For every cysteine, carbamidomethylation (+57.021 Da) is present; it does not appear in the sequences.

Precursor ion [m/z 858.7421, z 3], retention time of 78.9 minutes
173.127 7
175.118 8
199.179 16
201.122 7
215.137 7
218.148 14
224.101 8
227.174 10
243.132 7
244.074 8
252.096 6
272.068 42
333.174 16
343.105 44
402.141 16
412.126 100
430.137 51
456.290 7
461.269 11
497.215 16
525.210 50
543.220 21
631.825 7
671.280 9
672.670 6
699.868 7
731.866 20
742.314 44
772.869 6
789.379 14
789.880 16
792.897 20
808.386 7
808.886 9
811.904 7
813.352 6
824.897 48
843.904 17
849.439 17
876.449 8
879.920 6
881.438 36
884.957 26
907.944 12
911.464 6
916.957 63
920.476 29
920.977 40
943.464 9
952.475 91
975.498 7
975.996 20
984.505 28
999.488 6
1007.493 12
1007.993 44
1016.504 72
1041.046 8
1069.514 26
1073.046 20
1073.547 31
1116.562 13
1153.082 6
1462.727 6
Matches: {"[-17.0265]-QCASLQAAIADAEQRGEM[+15.9949]ALKDAK": 0.99}
Modified residues: cyclisation to pyroglutamate on the N-terminus and oxidation on M18 | Elemental formula: C105H176N32O39S2 | Calculated mass: 2573.2214 Da | Precursor error: -6.6 ppm | Cleavages seen: 14 of 23 | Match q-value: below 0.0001 | Order taken from the database: Q1-C2, A12-E13, Q14-L20, A23-K24
Explained peaks: 412.126 b_4-H2O, 952.475 y_18 2+, 1016.504 y_19 2+, 916.957 y_17 2+, 430.137 b_4, 525.210 b_5-H2O, 824.897 y_15 2+, 1007.993 y_19-NH3 2+, 343.105 b_3, 742.314 b_7, 272.068 b_2, 920.977 y_18-CH4SO 2+ 13C, 881.438 y_16 2+, 1073.547 y_20 2+ 13C, 920.476 y_18-CH4SO 2+, 984.505 y_19-CH4SO 2+, 884.957 y_17-CH4SO 2+, 543.220 b_5, 1073.046 y_20 2+, 792.897 y_15-CH4SO 2+, 731.866 y_13 2+, 849.439 y_16-CH4SO 2+, 333.174 y_3, 402.141 a_4, 789.880 y_14 2+ 13C, 789.379 y_14 2+, 218.148 y_2, 1116.562 y_21 2+, 907.944 y_17-H2O 2+, 1007.493 y_19-H2O 2+, 461.269 y_4, 671.280 b_6, 943.464 y_18-H2O 2+, 1041.046 y_20-CH4SO 2+, 244.074 a_2, 631.825 y_11 2+, 201.122 y_2-NH3, 699.868 y_13-CH4SO 2+, 813.352 b_8, 1462.727 y_13

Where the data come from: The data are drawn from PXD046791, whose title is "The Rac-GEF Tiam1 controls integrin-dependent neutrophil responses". Species sampled: Mus musculus. Sample details: material: neutrophils; treatment: fMLP; bait GST-Rac1-G15A; extract: GST-Rac1-G15A pull-down, high-pH reversed-phase fractions. Enzymatic digestion was performed using trypsin. Instrument used: Orbitrap Fusion Lumos. Fragmentation used: HCD.